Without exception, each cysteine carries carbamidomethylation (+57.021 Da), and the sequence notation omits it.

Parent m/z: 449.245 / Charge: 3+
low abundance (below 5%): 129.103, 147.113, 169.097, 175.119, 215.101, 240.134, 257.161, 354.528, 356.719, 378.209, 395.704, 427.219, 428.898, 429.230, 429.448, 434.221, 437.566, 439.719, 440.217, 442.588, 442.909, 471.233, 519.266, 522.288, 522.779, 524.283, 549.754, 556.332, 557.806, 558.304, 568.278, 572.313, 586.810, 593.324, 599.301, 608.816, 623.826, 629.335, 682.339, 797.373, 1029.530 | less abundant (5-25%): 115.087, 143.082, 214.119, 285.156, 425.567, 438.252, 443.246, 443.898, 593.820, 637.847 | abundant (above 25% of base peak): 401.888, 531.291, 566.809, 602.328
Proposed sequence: AAAAWYRPAGRR
Posterior probability: 99%
Modifications: none | Calculated mass: 1344.7163 Da | Share of listed intensity explained: 86% | Bonds covered: 8 of 11 | Neutral mass: 1344.713 Da | Order not fixed by the main ion series: P8-R11
Fragment ions: 115.087: a(2)+ | 143.082: b(2)+ | 169.097: internal PA | 175.119: y(1)+ | 214.119: b(3)+ | 257.161: a(4)+ | 285.156: b(4)+ | 356.719: y(6)++ | 378.209: y(9)+++ | 395.704: b(7)++ | 401.888: y(10)+++ | 425.567: y(11)+++ | 438.252: y(7)++ | 443.246: precursor-H2O+++ | 471.233: b(5)+ | 522.779: y(8)-NH3++ | 531.291: y(8)++ | 556.332: y(5)+ | 566.809: y(9)++ | 593.820: y(10)-NH3++ | 602.328: y(10)++ | 629.335: y(11)-NH3++ | 637.847: y(11)++

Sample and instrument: Sample conditions: run type: standard. Fragmented using HCD. Origin: chemical peptide synthesis.